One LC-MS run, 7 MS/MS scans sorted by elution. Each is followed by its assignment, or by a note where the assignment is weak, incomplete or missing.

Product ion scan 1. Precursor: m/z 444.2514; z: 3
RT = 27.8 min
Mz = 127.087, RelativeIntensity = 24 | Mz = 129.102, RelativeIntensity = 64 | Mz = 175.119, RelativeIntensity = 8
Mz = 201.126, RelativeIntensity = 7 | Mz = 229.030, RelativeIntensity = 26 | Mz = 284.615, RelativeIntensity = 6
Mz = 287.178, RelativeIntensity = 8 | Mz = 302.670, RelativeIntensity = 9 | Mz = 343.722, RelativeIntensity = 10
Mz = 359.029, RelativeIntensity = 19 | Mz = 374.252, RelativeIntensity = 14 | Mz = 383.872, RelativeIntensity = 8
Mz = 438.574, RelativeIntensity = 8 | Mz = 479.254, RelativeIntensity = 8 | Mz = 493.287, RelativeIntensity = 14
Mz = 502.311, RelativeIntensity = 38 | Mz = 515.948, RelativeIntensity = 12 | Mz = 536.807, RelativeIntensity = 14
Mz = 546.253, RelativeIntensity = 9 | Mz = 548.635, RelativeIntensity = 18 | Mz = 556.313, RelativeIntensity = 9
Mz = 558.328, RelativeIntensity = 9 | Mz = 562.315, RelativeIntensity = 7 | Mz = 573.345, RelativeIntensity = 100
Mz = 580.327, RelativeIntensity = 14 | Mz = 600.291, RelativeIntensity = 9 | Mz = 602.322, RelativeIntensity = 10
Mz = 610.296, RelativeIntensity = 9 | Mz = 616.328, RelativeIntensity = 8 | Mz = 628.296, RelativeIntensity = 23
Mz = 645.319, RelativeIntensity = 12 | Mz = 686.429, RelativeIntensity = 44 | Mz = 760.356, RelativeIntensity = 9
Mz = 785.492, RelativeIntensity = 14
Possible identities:
  [+43.0058]-KSSAEVIAQARK 85%
Theoretical neutral mass: 1329.7365 Da
Explained intensity: 67%
Taxon: Homo sapiens
Fragment ions: y1-H2O 129.102; y5²⁺ 287.178; y6²⁺ 343.722; y3 374.252; prec-NH3³⁺ 438.574; b9²⁺ 479.254; y9²⁺ 493.287; y4 502.311; y10²⁺ 536.807; b5 546.253; y5-NH3 556.313; y5 573.345; y11²⁺ 580.327; b6-NH3 628.296; b6 645.319; y6 686.429; y7 785.492

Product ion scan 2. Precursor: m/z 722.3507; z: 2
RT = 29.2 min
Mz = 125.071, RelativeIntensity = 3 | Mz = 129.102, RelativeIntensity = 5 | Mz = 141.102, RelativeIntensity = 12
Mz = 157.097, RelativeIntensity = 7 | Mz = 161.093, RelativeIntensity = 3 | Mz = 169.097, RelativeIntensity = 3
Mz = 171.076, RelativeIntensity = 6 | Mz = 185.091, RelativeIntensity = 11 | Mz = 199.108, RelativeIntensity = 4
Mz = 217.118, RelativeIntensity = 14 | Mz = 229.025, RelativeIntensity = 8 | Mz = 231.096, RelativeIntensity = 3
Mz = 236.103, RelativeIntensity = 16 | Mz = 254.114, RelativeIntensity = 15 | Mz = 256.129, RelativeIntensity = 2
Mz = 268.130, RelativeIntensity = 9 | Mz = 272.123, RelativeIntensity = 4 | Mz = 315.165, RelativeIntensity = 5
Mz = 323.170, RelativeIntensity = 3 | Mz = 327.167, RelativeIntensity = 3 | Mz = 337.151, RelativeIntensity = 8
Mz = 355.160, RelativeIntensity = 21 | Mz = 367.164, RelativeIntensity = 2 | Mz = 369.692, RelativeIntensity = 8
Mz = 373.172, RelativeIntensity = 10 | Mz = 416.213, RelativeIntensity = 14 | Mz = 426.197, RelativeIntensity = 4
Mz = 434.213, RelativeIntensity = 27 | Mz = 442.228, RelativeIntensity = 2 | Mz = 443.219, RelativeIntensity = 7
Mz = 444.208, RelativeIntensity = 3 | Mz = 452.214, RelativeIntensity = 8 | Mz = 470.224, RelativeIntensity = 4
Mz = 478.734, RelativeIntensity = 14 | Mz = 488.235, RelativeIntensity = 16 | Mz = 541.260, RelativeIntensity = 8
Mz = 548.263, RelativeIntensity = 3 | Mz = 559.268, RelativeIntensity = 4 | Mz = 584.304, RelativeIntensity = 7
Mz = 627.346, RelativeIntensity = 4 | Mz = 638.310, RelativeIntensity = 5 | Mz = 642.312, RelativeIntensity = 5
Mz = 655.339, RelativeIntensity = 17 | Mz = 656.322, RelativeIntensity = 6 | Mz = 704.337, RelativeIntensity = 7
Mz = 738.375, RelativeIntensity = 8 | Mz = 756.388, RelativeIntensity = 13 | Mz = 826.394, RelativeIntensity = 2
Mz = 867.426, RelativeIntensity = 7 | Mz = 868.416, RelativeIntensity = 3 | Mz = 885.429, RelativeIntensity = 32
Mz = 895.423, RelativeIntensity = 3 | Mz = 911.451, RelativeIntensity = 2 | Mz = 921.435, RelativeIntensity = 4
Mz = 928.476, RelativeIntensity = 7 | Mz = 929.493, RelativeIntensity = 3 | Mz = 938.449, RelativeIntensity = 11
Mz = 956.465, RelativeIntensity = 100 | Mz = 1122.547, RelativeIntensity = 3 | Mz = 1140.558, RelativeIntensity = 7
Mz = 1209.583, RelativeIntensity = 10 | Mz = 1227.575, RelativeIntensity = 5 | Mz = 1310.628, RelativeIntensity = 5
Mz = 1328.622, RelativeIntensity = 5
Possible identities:
  KE[+57.0215]TPAATEAPSSTP 55%
  K[+57.0215]ETPAATEAPSSTP 10%
  [+57.0215]-KETPAATEAPSSTP 5%
Fragment ions, taking the likeliest candidate: int(PA-CO) 141.102; int(PS-CO) 157.097; int(PA) 169.097; int(PS) 185.091; y2-H2O 199.108; y2 217.118; int(TE) 231.096; int(PSS-H2O) 254.114; int(APS) 256.129; int(PSS) 272.123; b2 315.165; b7-H2O²⁺ 369.692; y4-H2O 373.172; b3 416.213; b8-H2O²⁺ 434.213; b8²⁺ 443.219; y5-H2O 470.224; b9²⁺ 478.734; y5 488.235; y6-H2O 541.260; y6 559.268; b5 584.304; a6 627.346; b6-NH3 638.310; b6 655.339; b7-H2O 738.375; b7 756.388; b8-H2O 867.426; b8-NH3 868.416; b8 885.429; a9 928.476; b9-H2O 938.449; b9 956.465; b11-H2O 1122.547; b11 1140.558; b12-H2O 1209.583; b12 1227.575; b13-H2O 1310.628; b13 1328.622

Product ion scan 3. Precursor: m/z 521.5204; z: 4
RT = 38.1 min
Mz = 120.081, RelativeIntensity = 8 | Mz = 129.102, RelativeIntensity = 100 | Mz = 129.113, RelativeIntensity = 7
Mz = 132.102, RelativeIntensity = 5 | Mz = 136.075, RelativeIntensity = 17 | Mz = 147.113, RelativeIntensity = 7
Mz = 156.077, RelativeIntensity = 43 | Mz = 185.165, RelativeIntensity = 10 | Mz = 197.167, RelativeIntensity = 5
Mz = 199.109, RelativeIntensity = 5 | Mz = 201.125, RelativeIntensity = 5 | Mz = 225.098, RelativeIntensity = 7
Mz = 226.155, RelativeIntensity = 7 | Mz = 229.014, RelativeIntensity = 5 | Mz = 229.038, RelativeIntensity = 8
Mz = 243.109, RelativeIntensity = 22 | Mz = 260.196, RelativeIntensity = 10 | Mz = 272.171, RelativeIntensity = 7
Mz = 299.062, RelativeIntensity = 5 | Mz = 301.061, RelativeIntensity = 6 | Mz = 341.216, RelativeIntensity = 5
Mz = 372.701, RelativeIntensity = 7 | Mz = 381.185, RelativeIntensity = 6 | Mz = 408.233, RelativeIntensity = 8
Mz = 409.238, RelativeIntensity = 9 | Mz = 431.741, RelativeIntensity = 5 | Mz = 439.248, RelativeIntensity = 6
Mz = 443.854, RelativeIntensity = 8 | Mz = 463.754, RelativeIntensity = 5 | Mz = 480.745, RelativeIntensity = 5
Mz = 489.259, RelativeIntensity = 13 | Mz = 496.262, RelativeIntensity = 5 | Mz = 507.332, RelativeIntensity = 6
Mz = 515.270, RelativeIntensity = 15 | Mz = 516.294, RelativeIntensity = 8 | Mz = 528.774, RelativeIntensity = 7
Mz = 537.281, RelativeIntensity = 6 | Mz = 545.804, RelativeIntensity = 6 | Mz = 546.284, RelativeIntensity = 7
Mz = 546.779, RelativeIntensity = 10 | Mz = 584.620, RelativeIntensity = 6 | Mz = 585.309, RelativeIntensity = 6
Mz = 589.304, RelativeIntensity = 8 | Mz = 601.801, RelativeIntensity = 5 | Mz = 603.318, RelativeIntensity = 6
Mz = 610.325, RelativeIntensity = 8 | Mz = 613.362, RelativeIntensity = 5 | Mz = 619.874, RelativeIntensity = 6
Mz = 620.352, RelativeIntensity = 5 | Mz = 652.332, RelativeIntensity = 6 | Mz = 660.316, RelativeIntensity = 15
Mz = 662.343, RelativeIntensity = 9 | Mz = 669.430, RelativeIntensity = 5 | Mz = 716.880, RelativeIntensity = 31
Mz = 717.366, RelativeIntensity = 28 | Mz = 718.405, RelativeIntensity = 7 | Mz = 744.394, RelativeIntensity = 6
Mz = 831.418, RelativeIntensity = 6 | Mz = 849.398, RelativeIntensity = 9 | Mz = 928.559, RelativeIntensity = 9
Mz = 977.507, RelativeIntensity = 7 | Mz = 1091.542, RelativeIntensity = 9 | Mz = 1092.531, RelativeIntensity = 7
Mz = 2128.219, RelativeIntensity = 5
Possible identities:
  KRGIEGTYADLC[+57.0215]TNKDLK as its M+1 isotope 90%
Theoretical neutral mass: 2081.0575 Da
Explained intensity: 29%
Taxon: Homo sapiens
Fragment ions: y1-H2O 129.102; R immonium 129.113; Y immonium 136.075; y1 147.113; y2 260.196; y8²⁺ 496.262; b10-H2O²⁺ 537.281; b10²⁺ 546.284; y10²⁺ 589.304; y6 718.405; y17²⁺ 977.507; b10 1091.542

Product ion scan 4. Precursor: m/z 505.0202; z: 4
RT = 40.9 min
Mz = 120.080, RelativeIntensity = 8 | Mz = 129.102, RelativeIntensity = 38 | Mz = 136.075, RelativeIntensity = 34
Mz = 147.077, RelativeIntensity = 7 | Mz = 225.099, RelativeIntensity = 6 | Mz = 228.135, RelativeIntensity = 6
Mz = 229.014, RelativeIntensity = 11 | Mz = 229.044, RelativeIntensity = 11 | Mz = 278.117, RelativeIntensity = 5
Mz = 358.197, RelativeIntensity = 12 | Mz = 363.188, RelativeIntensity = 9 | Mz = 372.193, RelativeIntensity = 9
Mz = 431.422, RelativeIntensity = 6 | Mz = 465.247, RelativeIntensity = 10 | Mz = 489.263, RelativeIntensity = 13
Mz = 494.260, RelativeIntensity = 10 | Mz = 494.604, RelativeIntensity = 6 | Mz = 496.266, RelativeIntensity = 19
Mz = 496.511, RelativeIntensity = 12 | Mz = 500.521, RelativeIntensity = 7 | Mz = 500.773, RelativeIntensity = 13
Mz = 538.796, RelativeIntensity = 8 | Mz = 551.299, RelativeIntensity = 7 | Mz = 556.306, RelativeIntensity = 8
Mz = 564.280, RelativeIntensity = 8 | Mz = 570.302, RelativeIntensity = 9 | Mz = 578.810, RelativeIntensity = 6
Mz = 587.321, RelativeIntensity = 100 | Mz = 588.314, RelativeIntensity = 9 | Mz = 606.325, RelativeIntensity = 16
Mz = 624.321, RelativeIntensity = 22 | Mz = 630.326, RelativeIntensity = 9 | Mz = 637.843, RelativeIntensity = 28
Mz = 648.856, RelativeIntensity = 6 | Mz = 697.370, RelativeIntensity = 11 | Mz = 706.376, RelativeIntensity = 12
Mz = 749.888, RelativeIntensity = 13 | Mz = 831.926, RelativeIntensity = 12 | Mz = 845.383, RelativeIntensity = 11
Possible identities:
  KGGIYSHTPVSLGRPERY 90%
Theoretical neutral mass: 2016.0541 Da
Explained intensity: 60%
Taxon: Homo sapiens
Termini: one end was not made by the enzyme
Fragment ions: Y immonium 136.075; int(SH) 225.099; int(GGI) 228.135; b7-H2O²⁺ 363.188; b7²⁺ 372.193; y8²⁺ 489.263; prec-H2O⁴⁺ 500.521; prec-H2O⁴⁺+i 500.773; y9²⁺ 538.796; y4 564.280; y10-NH3²⁺ 578.810; y10²⁺ 587.321; b6-H2O 588.314; b6 606.325; y17³⁺ 630.326; y11²⁺ 637.843; y12-H2O²⁺ 697.370; y12²⁺ 706.376; y13²⁺ 749.888; b16-NH3²⁺ 831.926

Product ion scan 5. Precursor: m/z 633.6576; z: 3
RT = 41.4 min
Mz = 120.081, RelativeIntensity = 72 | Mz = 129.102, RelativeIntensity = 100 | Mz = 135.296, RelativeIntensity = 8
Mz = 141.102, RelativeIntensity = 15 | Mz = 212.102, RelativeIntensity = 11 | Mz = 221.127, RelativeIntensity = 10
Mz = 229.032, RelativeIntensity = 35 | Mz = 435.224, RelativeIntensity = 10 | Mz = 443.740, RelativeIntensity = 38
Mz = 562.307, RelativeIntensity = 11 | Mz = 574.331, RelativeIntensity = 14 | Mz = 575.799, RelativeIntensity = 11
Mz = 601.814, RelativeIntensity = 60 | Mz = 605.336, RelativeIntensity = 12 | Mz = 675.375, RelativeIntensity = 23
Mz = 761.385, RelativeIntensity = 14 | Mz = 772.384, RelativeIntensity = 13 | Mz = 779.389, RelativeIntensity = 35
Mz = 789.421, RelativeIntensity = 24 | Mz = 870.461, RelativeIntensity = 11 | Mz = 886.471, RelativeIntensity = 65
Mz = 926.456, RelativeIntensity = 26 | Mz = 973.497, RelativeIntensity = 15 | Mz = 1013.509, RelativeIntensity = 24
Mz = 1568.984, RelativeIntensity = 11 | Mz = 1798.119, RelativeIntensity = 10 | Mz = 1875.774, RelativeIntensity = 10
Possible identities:
  KLTFDSSFSPNTGK[+57.0215]KNA 20%
  KLTFDSSFSPNTGKK[+57.0215]NA 20%
Fragment ions, taking the likeliest candidate: F immonium 120.081; int(PN) 212.102; y8-NH3²⁺ 435.224; y8²⁺ 443.740; y5 574.331; b5 605.336; y6 675.375; b7-H2O 761.385; y7-NH3 772.384; b7 779.389; y7 789.421; y8 886.471; b8 926.456; y9 973.497; b9 1013.509

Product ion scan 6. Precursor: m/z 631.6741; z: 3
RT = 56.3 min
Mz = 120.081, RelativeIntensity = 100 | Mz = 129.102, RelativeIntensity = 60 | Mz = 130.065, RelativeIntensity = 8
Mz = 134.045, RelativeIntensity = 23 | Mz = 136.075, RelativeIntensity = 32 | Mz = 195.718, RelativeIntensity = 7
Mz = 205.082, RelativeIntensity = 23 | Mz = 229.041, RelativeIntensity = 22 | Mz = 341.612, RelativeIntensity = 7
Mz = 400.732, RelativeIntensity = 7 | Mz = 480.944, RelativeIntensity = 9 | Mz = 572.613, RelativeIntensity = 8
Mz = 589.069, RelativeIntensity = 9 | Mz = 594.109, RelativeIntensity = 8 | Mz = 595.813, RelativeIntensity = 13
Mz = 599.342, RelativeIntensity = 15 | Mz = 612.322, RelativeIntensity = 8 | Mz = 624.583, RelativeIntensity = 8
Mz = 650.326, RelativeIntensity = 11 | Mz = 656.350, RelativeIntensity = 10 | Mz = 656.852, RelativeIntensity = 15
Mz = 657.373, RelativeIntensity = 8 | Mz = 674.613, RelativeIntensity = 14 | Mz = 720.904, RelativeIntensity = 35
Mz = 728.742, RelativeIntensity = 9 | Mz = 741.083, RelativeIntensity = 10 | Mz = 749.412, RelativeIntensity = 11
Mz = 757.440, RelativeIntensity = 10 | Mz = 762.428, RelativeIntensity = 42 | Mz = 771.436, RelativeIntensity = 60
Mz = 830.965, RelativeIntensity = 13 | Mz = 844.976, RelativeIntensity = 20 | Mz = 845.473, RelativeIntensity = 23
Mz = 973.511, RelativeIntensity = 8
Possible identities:
  KTKDIVN[+0.9840]GLRSVQTFAD 80%
Fragment ions: F immonium 120.081; y1 134.045; y2 205.082; b7²⁺ 400.732; b13²⁺ 720.904; b14-H2O²⁺ 762.428; b14²⁺ 771.436; b15²⁺ 844.976; b15²⁺+i 845.473

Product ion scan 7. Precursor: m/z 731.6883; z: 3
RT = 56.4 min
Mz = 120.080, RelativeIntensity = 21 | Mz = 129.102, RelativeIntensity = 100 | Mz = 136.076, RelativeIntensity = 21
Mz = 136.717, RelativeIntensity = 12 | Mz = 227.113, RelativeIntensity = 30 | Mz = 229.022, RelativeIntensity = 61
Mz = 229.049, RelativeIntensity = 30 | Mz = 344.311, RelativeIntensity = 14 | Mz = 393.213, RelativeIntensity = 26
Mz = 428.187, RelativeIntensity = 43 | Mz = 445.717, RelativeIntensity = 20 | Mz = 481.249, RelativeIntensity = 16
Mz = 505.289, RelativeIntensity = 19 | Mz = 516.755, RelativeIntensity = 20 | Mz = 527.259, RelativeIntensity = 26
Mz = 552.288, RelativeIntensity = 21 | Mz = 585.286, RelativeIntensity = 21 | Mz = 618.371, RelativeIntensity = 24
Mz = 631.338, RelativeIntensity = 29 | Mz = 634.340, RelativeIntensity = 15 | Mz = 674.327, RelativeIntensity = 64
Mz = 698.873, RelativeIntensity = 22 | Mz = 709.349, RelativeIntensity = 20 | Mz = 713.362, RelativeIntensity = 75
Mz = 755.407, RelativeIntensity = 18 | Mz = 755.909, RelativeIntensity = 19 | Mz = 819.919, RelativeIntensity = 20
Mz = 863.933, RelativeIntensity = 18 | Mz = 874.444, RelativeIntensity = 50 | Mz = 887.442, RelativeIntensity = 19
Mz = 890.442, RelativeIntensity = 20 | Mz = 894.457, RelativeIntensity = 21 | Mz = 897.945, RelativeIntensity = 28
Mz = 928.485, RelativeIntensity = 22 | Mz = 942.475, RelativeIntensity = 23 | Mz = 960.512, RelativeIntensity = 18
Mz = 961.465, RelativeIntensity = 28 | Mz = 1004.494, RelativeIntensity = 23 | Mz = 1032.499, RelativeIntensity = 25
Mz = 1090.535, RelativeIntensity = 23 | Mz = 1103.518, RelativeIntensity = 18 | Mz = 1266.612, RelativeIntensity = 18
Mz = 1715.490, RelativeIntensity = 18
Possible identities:
  KYTPSGQAGAAASESLFVSNHA 90%
Theoretical neutral mass: 2192.0498 Da
Explained intensity: 39%
Taxon: Homo sapiens
Termini: one end was not made by the enzyme
Fragment ions: F immonium 120.080; Y immonium 136.076; y2 227.113; b3 393.213; y4 428.187; b9²⁺ 445.717; b10²⁺ 481.249; b11²⁺ 516.755; y5 527.259; b12²⁺ 552.288; y6 674.327; y8 874.444; b9 890.442; b10 961.465; b11 1032.499; y10 1090.535

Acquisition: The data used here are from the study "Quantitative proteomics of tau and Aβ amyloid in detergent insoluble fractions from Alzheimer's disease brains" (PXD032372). Sampled organism(s): Homo sapiens. Experimental condition: material: frontal cortex; clinical group: Alzheimer's disease. Proteolytic enzyme: Lys-N. Note that the data were acquired on Orbitrap Eclipse with HCD fragmentation.